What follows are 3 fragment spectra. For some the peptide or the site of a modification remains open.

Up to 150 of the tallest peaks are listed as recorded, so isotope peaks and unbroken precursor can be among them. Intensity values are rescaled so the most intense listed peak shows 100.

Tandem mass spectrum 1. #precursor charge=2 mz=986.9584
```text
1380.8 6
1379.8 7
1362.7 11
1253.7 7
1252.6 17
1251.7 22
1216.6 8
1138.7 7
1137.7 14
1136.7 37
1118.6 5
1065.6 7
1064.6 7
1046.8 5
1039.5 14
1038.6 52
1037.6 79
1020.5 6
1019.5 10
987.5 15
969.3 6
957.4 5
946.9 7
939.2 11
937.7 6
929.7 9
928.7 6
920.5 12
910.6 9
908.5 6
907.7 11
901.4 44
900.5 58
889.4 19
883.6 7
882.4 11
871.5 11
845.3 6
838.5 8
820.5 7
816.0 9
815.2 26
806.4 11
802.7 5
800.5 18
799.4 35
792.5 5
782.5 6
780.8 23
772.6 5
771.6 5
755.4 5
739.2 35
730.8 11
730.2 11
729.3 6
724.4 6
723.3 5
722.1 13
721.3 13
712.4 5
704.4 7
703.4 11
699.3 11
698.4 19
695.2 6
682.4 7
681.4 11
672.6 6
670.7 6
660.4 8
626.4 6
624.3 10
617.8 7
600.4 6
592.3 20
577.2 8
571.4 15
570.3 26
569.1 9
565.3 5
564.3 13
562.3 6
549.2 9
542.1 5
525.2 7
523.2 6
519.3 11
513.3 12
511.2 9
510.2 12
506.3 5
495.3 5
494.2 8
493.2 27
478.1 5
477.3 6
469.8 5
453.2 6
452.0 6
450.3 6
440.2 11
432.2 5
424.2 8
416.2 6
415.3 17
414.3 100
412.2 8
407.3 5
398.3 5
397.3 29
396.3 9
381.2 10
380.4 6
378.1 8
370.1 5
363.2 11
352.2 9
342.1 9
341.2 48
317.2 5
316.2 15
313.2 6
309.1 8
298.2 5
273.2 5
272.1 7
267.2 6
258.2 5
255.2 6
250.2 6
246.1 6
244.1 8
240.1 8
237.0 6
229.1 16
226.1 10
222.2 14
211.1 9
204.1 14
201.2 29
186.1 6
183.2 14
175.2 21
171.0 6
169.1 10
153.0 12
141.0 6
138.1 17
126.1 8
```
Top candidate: EVST[+79.9663]PQDVHTTQGVPAAR [0.90]; alternatively EVS[+79.9663]TPQDVHTTQGVPAAR [0.05]
The peaks do not settle the modification site.
Chemical formula: C79H130N25O32P
Protein's organism: Mus musculus
Identified fragments, assuming the first: y1 (175.2); y2 (246.1); y3 (317.2); y4 (414.3); y5 (513.3); y6 (570.3); y7 (698.4); y8 (799.4); y9 (900.5); y10 (1037.6); y10 2+ (519.3); y11 (1136.7); y11 2+ (569.1); y12 (1251.7); y13 (1379.8); y14 2+ (739.2); b2 (229.1); b3 (316.2); y4-H2O (396.3); y4-NH3 (397.3); y8-NH3 (782.5); y10-H2O (1019.5); y11-H2O (1118.6); b2-H2O (211.1); b3-H2O (298.2); b6-H3PO4 (624.3); b8-H3PO4 (838.5); a2 (201.2); y7-NH3 or y13-H2O 2+ (681.4); b13-H3PO4 or y13-NH3 (1362.7); y4-NH3 iso1 (398.3); y4 iso1 (415.3); y7 iso1 (699.3); y8 iso1 (800.5); y10 iso1 (1038.6); y11 iso1 (1137.7); y12 iso1 (1252.6); y13 iso1 (1380.8)

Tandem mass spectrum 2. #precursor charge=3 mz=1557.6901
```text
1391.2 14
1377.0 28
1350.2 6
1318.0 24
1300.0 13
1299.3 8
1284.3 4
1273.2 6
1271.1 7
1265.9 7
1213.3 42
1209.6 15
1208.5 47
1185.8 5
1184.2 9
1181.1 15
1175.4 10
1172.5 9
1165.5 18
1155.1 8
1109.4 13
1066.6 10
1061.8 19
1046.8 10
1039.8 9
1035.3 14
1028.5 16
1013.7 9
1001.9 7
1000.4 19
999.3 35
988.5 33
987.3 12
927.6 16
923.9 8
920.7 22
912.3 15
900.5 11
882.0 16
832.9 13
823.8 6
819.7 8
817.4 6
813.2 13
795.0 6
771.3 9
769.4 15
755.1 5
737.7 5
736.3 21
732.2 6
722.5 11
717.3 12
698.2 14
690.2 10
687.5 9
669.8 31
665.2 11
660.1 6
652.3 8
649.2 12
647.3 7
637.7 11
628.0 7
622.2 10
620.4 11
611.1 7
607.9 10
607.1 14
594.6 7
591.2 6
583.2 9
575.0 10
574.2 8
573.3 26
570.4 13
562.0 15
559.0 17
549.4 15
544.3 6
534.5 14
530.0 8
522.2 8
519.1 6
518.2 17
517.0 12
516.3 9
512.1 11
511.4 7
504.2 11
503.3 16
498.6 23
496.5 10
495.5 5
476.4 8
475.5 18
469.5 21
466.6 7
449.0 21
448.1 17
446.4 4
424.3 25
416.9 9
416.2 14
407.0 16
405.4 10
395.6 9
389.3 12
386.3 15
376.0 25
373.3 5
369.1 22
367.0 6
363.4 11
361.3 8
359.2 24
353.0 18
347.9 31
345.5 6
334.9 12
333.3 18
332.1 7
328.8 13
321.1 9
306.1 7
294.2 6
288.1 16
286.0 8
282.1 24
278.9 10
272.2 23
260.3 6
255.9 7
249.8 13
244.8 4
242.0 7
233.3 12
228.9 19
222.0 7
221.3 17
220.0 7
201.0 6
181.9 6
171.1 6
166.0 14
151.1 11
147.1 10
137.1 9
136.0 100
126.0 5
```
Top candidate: unidentified

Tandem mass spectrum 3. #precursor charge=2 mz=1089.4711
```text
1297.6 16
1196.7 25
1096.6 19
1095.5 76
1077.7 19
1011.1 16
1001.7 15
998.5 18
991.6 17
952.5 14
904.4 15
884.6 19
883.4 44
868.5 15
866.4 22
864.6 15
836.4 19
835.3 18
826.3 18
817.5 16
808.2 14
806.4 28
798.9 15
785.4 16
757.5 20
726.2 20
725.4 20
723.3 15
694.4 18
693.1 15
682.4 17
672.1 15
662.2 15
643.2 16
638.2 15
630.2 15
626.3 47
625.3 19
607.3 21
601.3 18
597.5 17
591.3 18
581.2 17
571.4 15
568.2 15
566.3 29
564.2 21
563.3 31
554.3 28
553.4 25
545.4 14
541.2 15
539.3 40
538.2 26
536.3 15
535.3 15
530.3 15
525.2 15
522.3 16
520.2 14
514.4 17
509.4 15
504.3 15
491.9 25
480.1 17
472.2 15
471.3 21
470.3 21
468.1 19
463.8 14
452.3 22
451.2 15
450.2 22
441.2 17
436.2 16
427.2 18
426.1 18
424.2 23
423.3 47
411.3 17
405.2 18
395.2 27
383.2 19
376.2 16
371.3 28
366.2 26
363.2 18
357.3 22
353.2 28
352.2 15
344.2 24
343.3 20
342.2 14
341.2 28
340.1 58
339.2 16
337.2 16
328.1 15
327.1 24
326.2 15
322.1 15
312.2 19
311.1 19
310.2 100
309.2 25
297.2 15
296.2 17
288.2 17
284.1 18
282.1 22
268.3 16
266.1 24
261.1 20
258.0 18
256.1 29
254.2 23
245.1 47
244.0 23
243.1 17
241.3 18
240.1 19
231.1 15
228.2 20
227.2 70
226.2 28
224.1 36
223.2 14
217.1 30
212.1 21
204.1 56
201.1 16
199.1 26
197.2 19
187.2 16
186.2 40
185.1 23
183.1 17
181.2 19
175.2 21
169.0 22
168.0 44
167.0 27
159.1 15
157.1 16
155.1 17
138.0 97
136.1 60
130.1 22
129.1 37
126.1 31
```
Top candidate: AST[+79.9663]PEIMATTPDGTVSYDNK [0.70]; alternatively AS[+79.9663]TPEIMATTPDGTVSYDNK [0.30]
The peaks do not settle the modification site.
Protein's organism: Mus musculus
Identified fragments, assuming the first: y2 (261.1); y3 (376.2); y4 (539.3); y5 (626.3); y6 (725.4); y8 (883.4); y9 (998.5); y10 (1095.5); y12 (1297.6); b2 (159.1); b3 (340.1); b5 (566.3); y1-H2O (129.1); y8-NH3 (866.4); b3-H2O (322.1); b4-H3PO4 (339.2); b6-H3PO4 (581.2); a5 (538.2); imm Y (136.1); y10 iso1 (1096.6)

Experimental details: Derived from Mus musculus. The instrument used was Orbitrap Fusion Lumos. Low-resolution MS/MS; allow 0.5 m/z on fragment masses.